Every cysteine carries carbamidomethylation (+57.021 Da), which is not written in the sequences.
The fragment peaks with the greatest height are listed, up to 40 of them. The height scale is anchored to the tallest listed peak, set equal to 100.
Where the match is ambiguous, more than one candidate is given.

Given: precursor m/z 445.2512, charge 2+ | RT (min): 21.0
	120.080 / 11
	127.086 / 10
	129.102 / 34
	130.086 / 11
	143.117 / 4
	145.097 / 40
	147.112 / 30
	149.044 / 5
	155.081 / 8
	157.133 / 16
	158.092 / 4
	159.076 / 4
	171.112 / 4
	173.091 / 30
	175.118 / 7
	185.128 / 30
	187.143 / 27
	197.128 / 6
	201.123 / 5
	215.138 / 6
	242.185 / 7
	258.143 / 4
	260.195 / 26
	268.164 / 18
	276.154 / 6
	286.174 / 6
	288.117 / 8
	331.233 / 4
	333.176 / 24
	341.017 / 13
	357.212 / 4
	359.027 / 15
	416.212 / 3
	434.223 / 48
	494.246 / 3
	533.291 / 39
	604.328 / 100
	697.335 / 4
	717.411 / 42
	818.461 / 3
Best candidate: ATIAVTGEK
Probability correct: 0.99
Modified residues: none | Molecular formula: C38H68N10O14 | Mass error: -4.3 ppm | Intensity explained: 84% | Bonds covered: 8 of 8 | Peptide ends: one end was not made by the enzyme
Fragment annotation:
	120.080 / 11 <?>
	127.086 / 10 <?>
	129.102 / 34 <y1-H2O+>
	130.086 / 11 <y1-NH3+>
	143.117 / 4 <int(AV-CO)>
	145.097 / 40 <a2+>
	147.112 / 30 <y1+>
	149.044 / 5 <?>
	155.081 / 8 <b2-H2O+>
	157.133 / 16 <int(IA-CO)>
	158.092 / 4 <?>
	159.076 / 4 <int(TG)>
	171.112 / 4 <int(AV)>
	173.091 / 30 <b2+>
	175.118 / 7 <?>
	185.128 / 30 <int(IA)>
	187.143 / 27 <int(TI-CO)>
	197.128 / 6 <int(TI-H2O)>
	201.123 / 5 <int(VT)>
	215.138 / 6 <int(TI)>
	242.185 / 7 <?>
	258.143 / 4 <y2-H2O+>
	260.195 / 26 <?>
	268.164 / 18 <b3-H2O+>
	276.154 / 6 <y2+>
	286.174 / 6 <b3+>
	288.117 / 8 <int(TGE)>
	331.233 / 4 <?>
	333.176 / 24 <y3+>
	341.017 / 13 <?>
	357.212 / 4 <b4+>
	359.027 / 15 <?>
	416.212 / 3 <y4-H2O+>
	434.223 / 48 <y4+>
	494.246 / 3 <?>
	533.291 / 39 <y5+>
	604.328 / 100 <y6+>
	697.335 / 4 <?>
	717.411 / 42 <y7+>
	818.461 / 3 <y8+>

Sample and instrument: The sample originates from Mus musculus. Proteins were digested with trypsin. Setup: Q Exactive HF, HCD.